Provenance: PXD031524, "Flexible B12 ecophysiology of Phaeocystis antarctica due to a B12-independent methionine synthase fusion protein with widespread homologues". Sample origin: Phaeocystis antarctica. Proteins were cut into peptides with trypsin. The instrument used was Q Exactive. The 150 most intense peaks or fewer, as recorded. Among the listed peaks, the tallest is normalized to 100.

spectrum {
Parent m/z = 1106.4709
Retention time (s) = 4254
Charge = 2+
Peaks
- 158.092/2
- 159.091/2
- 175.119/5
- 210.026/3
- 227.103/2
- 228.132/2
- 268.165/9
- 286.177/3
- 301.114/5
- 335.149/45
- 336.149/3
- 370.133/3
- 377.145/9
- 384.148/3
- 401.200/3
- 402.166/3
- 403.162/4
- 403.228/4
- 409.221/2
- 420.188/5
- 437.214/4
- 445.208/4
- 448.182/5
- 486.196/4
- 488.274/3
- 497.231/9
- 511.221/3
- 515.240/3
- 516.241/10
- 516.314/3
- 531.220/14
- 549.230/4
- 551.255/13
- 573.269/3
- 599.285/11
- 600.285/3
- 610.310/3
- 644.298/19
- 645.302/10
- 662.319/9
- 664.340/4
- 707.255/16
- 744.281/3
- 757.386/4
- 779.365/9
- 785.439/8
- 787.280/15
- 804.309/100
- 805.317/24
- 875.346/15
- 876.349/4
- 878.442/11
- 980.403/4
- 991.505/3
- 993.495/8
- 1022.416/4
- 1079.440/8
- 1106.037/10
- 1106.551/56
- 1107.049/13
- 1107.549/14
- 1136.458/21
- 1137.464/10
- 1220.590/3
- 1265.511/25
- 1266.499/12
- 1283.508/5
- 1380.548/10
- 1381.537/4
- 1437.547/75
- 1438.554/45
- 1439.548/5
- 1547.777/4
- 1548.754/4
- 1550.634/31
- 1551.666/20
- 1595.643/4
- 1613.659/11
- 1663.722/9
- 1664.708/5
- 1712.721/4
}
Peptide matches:
- FGGDATLIGDEGGFAPPC[Carbamidomethyl]DC[Carbamidomethyl]R	99%
PTMs: carbamidomethylation on C18 and carbamidomethylation on C20 | Error: -4.0 ppm | Explained intensity: 63% | Precursor neutral mass: 2210.927 Da | Residues whose order the peaks leave open: F1-D4, G9-D10, P17-D19
Annotation:
158.09  y1-17
175.12  y1
268.17  int(ATL-18)
286.18  int(ATL)
301.11  int(GGDA)
335.15  y2
336.15  y2 isotope
377.15  b4
401.20  int(DATL)
420.19  a5
448.18  b5
531.22  b6-18
549.23  b6
644.30  b7-18
645.30  b7-18 isotope
662.32  b7
707.26  y5
757.39  b8-18
787.28  y6-17
804.31  y6
805.32  y6 isotope
875.35  y7
876.35  y7 isotope
1022.42  y8
1079.44  y9
1136.46  y10
1137.46  y10 isotope
1265.51  y11
1437.55  y13
1438.55  y13 isotope
1439.55  y13 2nd isotope
1550.63  y14
1663.72  y15
Likely also present: LGEHNIDVLEGNEQFINAAK, 2+, precursor 1106.06. Ions: y4 403.23, b4 437.21, y5 516.31, b5 551.26, b6 664.34, b7 779.37, b8 878.44, y11 1220.59, y14 1547.78